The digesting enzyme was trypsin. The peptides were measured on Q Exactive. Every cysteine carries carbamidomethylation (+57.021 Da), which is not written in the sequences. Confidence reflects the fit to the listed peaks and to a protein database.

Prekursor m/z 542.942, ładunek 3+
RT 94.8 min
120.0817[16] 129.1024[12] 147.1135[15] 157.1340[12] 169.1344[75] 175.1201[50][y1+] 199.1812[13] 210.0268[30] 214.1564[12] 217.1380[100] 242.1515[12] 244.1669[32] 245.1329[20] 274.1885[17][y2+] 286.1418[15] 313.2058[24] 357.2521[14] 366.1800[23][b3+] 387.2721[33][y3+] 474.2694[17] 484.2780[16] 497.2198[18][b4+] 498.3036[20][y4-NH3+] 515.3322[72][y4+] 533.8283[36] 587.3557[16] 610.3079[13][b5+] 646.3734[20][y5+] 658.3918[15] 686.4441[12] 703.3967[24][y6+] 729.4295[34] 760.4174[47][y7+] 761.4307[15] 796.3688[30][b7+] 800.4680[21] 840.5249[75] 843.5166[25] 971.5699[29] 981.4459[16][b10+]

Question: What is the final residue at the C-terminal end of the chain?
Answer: Arginine (R).

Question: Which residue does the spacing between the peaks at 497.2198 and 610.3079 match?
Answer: Measured gap 113.0881 versus residue mass 113.0841: a match to leucine or isoleucine (L/I).

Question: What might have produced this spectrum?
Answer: LDHMLADAGGMQLVR (99%)

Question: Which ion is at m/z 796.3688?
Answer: The m/z 796.3688 peak is b7+, meaning the first 7 residues (LDHMLAD), charge 1+.

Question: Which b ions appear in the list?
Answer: b3, b4, b5, b7 and b10.